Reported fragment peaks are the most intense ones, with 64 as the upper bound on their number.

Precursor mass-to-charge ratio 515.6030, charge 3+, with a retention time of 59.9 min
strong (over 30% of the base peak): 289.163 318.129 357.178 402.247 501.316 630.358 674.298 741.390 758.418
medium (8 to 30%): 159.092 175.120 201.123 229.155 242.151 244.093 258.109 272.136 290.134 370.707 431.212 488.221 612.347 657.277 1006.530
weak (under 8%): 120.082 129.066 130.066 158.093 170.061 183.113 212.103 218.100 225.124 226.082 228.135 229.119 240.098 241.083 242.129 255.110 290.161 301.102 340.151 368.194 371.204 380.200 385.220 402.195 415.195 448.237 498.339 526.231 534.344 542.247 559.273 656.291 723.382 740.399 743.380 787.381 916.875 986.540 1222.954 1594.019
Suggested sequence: WMLQDIQEVLNR
Estimated probability: 99%
Mods: none
Theoretical neutral mass: 1543.7817 Da
Precursor error: +3.5 ppm
Matched intensity: 84%
Taxon: Homo sapiens
Observed mass: 1543.787 Da
Residues the ladder does not order: W1-M2
Ions assigned: 158.093 -> y1-NH3, 159.092 -> imm W, 175.120 -> y1, 201.123 -> int DI-CO, 228.135 -> int LN, 229.119 -> int DI, 240.098 -> int QE-H2O, 242.151 -> int LQ, 244.093 -> int QD, 258.109 -> int QE, 272.136 -> y2-NH3, 289.163 -> y2, 290.134 -> a2, 318.129 -> b2, 357.178 -> int LQD, 370.707 -> y6-H2O++, 371.204 -> y6-NH3++, 385.220 -> y3-NH3, 402.247 -> y3, 431.212 -> b3, 488.221 -> int MLQD, 501.316 -> y4, 542.247 -> b4-NH3, 559.273 -> b4, 612.347 -> y5-H2O, 630.358 -> y5, 656.291 -> b5-H2O, 657.277 -> b5-NH3, 674.298 -> b5, 741.390 -> y6-NH3, 758.418 -> y6, 787.381 -> b6

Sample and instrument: Material from Homo sapiens was analysed. Cleaved with trypsin. Precursor fragmentation: HCD.